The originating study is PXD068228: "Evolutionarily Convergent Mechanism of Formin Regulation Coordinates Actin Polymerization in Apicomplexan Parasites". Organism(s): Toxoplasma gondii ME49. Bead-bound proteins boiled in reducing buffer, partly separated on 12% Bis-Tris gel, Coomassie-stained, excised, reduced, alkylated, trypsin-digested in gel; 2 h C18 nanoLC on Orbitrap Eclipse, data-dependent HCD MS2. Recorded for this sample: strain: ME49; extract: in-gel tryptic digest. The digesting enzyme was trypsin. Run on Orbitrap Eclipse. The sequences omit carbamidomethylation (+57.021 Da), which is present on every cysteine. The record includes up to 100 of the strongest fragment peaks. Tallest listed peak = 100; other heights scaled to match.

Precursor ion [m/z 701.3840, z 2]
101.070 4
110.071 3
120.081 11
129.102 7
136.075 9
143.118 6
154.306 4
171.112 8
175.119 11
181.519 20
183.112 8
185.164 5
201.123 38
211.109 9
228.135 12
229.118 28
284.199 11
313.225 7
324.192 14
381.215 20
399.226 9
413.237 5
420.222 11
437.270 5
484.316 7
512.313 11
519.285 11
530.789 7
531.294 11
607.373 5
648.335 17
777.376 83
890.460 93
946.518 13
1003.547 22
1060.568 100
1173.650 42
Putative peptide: EVLGLIEEVSGTR
Confidence: almost certain, 99%
Modifications: none | Chemical formula: C60H104N16O22 | Precursor error: +1.7 ppm | Share of listed intensity explained: 81% | Protein: Structural maintenance of chromosomes protein (TGME49_297800, S8GK01) | Protein's organism: Toxoplasma gondii
Peak identities: 1060.568 (y10) | 890.460 (y8) | 777.376 (y7) | 1173.650 (y11) | 201.123 (a2) | 229.118 (b2) | 1003.547 (y9) | 381.215 (b4-H2O) | 648.335 (y6) | 324.192 (b3-H2O) | 284.199 (internal-LGL) | 512.313 (b5) | 420.222 (y4) | 175.119 (y1) | 519.285 (y5) | 211.109 (b2-H2O) | 399.226 (b4) | 171.112 (internal-LG) | 484.316 (a5) | 530.789 (y10^2) | 143.118 (internal-LG-CO)